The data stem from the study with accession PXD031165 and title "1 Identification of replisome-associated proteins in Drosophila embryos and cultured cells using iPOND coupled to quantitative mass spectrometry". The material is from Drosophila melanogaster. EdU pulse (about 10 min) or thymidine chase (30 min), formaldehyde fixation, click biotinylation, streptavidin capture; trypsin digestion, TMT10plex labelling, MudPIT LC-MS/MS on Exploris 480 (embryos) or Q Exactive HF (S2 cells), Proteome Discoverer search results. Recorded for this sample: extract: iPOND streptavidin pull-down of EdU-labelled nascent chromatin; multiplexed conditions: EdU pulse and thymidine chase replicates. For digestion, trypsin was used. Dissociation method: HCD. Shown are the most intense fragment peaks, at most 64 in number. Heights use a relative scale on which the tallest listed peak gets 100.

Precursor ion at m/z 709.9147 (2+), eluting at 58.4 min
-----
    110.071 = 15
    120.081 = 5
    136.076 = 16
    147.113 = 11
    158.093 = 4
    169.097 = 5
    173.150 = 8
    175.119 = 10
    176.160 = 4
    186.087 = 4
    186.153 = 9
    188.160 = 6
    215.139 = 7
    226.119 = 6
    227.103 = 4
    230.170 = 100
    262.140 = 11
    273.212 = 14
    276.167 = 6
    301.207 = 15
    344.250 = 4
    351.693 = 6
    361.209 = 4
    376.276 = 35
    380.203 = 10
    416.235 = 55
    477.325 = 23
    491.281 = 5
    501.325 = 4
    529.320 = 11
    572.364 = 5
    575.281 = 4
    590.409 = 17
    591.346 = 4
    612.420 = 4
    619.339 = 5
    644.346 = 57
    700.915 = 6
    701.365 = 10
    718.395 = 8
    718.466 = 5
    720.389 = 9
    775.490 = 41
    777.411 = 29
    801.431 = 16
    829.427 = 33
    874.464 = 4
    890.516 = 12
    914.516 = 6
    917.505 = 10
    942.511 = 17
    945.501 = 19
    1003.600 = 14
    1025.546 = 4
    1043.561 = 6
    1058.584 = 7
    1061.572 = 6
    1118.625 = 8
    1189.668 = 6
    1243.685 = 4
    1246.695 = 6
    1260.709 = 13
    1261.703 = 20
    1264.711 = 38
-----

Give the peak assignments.
376.276 (y1) | 477.325 (y2) | 590.409 (y3) | 718.466 (y4) | 775.490 (y5) | 890.516 (y6) | 1003.600 (y7) | 1118.625 (y8) | 301.207 (b1) | 416.235 (b2) | 529.320 (b3) | 644.346 (b4) | 701.365 (b5) | 829.427 (b6) | 942.511 (b7) | 1043.561 (b8) | 1025.546 (b8-H2O) | 273.212 (a1) | 501.325 (a3) | 801.431 (a6) | 914.516 (a7) | 700.915 (precursor-H2O 2+) | 158.093 (int(GQ-CO)) | 186.087 (int(GQ)) | 215.139 (int(LT)) | 230.170 (whole tag)

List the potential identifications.
[+229.1629]-ADLDGQLTK[+229.1629]
Confidence in the match: secure, 99%
Other contenders: n/a